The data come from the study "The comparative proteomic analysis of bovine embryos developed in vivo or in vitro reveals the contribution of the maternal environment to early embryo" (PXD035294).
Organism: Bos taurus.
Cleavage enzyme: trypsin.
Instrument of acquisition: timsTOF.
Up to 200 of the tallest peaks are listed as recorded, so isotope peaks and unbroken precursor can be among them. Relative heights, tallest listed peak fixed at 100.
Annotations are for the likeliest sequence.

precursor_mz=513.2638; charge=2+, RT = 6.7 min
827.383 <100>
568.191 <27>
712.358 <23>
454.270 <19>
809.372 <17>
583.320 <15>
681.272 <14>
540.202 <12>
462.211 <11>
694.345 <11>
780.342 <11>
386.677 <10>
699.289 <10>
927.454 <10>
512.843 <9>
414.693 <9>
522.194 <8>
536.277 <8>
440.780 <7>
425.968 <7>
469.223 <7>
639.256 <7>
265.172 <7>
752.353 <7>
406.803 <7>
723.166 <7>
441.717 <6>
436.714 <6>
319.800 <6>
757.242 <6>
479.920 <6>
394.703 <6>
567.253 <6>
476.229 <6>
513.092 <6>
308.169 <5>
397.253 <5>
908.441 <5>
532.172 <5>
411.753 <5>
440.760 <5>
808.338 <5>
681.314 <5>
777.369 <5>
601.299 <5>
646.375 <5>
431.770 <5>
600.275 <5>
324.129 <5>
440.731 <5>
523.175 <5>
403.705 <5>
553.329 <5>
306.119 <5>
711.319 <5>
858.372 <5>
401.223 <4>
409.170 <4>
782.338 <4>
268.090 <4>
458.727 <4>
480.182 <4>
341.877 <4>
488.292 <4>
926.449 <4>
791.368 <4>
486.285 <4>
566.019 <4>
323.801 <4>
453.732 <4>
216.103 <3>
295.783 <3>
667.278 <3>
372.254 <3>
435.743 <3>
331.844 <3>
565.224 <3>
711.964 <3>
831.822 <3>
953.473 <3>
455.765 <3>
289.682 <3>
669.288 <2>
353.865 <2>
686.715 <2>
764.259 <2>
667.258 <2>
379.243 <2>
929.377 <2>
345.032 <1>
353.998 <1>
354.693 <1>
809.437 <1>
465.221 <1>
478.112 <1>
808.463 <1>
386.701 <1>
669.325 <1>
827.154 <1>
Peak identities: y3 at 397.253; y4 at 454.270; y5 at 583.320; y6 at 712.358; y7 at 827.383; y8 at 926.449; y3-H2O at 379.243; y6-H2O at 694.345; y7-H2O at 809.372; y8-H2O at 908.441; int EGH-H2O at 306.119; int GHL at 308.169; int EGH at 324.129
Shortlist:
- VVDEEGHLK (prob. 99%)
PTMs: none; Mass error: -5.7 ppm; Share of listed intensity explained: 33%; Cleavages seen: 6 of 8; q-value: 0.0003; Precursor neutral mass: 1024.513 Da; Order not shown by the fragments: H7-K9